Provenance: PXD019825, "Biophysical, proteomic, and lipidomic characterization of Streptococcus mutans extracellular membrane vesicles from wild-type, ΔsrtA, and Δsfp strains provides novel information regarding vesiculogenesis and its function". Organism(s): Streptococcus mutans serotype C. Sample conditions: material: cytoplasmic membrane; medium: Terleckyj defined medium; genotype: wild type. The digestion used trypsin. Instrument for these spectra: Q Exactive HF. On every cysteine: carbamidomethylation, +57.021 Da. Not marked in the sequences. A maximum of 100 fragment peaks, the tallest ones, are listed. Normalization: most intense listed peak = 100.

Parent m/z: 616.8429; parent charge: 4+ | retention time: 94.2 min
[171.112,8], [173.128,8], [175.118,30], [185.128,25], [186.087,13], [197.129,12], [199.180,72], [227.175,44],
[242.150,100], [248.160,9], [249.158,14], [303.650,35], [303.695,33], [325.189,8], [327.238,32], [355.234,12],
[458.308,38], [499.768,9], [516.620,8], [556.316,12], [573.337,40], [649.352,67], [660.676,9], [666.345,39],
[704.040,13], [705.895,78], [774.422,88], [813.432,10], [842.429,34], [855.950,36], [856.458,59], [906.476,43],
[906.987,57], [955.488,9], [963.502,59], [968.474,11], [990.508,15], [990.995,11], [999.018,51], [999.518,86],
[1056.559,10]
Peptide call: AGIILANTYHLWLRPGDDLVAR
Estimated confidence: high, 99%
Monoisotopic mass: 2463.3387 Da | Bond coverage: 15 of 21 | Source protein: Queuine tRNA-ribosyltransferase (tgt, Q8DVZ3)
Fragment assignments: 171.11 = int(GI); 175.12 = y1; 185.13 = int(LA); 186.09 = int(AN); 199.18 = int(II-CO); 227.18 = int(II); 242.15 = b3; 327.24 = a4; 355.23 = b4; 458.31 = y4; 499.77 = y9^2; 516.62 = y13^3; 556.32 = y10^2; 573.34 = y5; 649.35 = y11^2; 666.35 = y17^3; 704.04 = y18^3; 705.90 = y12^2; 774.42 = y13^2; 842.43 = y8; 855.95 = y14^2; 856.46 = y14^2 isotope; 906.48 = y15^2; 963.50 = y16^2; 990.51 = y17-NH3^2; 999.02 = y17^2; 999.52 = y17^2 isotope